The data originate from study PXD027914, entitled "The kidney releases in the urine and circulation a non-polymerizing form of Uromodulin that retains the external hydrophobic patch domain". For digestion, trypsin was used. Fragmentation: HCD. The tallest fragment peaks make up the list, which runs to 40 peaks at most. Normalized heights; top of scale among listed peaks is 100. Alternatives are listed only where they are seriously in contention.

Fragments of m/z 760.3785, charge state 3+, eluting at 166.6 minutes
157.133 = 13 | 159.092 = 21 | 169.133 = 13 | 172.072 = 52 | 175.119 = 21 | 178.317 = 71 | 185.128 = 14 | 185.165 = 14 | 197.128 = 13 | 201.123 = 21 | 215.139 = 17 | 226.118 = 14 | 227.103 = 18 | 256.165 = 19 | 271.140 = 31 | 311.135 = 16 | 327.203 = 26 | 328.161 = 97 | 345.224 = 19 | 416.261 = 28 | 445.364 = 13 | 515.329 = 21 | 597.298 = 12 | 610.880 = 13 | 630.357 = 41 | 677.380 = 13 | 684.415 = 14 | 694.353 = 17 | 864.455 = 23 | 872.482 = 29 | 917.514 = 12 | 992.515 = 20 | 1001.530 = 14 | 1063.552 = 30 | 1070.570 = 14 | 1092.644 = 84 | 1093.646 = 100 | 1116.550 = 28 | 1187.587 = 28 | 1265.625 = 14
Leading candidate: FATEGLMQTLADELEDVAAVR (prob. 90%)
Modifications: none
Elemental formula: C98H159N25O35S
Backbone bonds with an ion: 9 of 20
Precursor neutral mass: 2278.114 Da
Fragment assignments:
y1: 175.119
y3: 345.224
y4: 416.261
y5: 515.329
y6: 630.357
y8: 872.482
y9: 1001.530
y10: 1116.550
y11: 1187.587